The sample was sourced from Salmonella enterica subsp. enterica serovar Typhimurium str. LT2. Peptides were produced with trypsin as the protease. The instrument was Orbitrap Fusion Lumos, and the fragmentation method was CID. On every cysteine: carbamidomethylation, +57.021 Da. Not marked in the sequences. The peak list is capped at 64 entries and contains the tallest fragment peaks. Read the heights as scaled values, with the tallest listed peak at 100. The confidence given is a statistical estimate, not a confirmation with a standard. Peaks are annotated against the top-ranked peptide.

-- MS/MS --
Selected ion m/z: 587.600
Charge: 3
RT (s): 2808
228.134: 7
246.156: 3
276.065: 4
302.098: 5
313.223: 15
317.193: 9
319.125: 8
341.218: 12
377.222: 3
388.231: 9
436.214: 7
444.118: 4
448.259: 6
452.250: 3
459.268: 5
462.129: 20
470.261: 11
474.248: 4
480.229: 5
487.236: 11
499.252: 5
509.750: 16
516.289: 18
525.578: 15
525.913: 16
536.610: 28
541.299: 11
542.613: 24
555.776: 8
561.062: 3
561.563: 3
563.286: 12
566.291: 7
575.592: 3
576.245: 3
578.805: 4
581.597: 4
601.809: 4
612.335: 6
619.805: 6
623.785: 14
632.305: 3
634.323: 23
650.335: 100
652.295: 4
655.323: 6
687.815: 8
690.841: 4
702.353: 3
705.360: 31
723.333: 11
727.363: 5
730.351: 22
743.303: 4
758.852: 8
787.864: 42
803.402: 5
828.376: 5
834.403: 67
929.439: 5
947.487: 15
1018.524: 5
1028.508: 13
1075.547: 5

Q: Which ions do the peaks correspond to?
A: {"y7++": 436.214, "y8++ +F": 509.750, "y9++ +L": 566.291, "y10++ +A": 601.809, "y11++ +P": 650.335, "y12++ +C": 730.351, "y12+++": 487.236, "y13++ +D": 787.864, "y13+++": 525.578, "b3+ +DAD": 302.098, "b4+ +C": 462.129, "b7+ +PAL": 743.303, "b4-H2O+": 444.118, "parent-H2O+++": 581.597, "y13+++ M+1": 525.913}

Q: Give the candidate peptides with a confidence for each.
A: DADCPALFCQHASLR 99%